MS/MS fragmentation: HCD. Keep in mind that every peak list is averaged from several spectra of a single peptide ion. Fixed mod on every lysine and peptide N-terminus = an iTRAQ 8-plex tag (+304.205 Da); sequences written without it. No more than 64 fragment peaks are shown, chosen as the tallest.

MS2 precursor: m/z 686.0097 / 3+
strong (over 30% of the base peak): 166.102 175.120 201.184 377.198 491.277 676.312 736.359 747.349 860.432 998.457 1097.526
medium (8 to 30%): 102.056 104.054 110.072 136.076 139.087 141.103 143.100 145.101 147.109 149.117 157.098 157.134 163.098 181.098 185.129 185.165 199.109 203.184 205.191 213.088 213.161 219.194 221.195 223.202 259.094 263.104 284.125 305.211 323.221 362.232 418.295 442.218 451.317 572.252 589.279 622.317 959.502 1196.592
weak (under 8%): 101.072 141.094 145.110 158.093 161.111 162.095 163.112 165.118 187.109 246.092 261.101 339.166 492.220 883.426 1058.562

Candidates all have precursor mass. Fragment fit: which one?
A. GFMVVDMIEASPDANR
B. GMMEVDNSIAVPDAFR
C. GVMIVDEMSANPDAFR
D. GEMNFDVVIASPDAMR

Result: D, GEMNFDVVIASPDAMR.

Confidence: 99%
Identified fragments: 102.056 (E immonium), 104.054 (M immonium), 157.134 (int(IA-CO)), 158.093 (y1-NH3), 175.120 (y1), 185.129 (int(IA)), 185.165 (int(VI-CO)), 213.088 (int(PD)), 213.161 (int(VI)), 246.092 (int(MN)), 263.104 (int(FD)), 284.125 (int(PDA)), 305.211 (tag ion), 362.232 (b1), 377.198 (y3), 491.277 (b2), 492.220 (y4), 572.252 (y5-NH3), 589.279 (y5), 622.317 (b3), 676.312 (y6), 736.359 (b4), 747.349 (y7), 860.432 (y8), 883.426 (b5), 959.502 (y9), 998.457 (b6), 1058.562 (y10), 1097.526 (b7), 1196.592 (b8)